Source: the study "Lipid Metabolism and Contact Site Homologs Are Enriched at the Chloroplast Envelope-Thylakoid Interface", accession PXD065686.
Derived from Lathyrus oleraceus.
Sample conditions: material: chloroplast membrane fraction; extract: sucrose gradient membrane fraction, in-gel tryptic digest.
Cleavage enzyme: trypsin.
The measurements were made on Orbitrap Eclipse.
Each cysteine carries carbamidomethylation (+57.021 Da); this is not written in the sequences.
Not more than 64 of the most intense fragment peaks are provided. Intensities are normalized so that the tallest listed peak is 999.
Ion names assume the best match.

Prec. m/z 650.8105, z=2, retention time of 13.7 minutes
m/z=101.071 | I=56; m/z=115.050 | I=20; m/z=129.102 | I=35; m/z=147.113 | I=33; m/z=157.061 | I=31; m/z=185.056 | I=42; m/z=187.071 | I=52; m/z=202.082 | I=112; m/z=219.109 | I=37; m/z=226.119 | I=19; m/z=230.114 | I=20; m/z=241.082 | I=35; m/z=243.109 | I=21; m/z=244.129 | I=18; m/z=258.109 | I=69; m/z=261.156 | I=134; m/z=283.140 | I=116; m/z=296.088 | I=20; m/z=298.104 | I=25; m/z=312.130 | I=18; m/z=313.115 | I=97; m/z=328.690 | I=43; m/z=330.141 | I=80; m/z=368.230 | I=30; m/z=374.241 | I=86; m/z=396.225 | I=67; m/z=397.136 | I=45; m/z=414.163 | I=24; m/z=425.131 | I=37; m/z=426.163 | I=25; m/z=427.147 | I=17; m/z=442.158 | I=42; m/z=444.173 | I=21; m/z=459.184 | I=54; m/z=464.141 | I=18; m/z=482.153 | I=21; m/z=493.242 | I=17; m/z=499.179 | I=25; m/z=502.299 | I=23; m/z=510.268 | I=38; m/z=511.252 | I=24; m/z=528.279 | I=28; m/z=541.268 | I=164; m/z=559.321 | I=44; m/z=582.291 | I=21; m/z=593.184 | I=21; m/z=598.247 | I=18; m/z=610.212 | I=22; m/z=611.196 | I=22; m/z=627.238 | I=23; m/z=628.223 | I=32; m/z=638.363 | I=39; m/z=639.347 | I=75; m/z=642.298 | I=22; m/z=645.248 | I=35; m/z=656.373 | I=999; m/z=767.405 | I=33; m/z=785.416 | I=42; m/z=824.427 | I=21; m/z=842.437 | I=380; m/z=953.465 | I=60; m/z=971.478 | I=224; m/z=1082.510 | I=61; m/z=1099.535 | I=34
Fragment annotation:
| m/z | ion |
|---|---|
| 147.113 | y1 +K |
| 261.156 | y2 +N |
| 374.241 | y3 +I |
| 502.299 | y4 +Q |
| 559.321 | y5 +G |
| 656.373 | y6 +P |
| 328.690 | y6 2+ |
| 785.416 | y7 +E |
| 842.437 | y8 +G |
| 971.478 | y9 +E |
| 1099.535 | y10 +Q |
| 202.082 | b2 +SN |
| 330.141 | b3 +Q |
| 459.184 | b4 +E |
| 645.248 | b6 +GE |
| 129.102 | y1-H2O |
| 244.129 | y2-NH3 |
| 639.347 | y6-NH3 |
| 767.405 | y7-H2O |
| 824.427 | y8-H2O |
| 953.465 | y9-H2O |
| 1082.510 | y10-NH3 |
| 541.268 | y10-H2O 2+ |
| 185.056 | b2-NH3 |
| 312.130 | b3-H2O |
| 313.115 | b3-NH3 |
| 442.158 | b4-NH3 |
| 499.179 | b5-NH3 |
| 627.238 | b6-H2O |
| 628.223 | b6-NH3 |
| 642.298 | precursor-NH3 2+ |
| 187.071 | internal-EG |
| 230.114 | internal-QE-CO |
| 243.109 | internal-NQ |
| 258.109 | internal-QE |
| 283.140 | internal-PGQ |
| 396.225 | internal-PGQI |
| 444.173 | internal-QEGE |
| 510.268 | internal-PGQIN |
| 101.071 | immonium Q |
Possible peptides:
  SNQEGEPGQINK (99%)
Mods: none
Molecular formula: C52H85N17O22
Bonds covered: 10 of 11
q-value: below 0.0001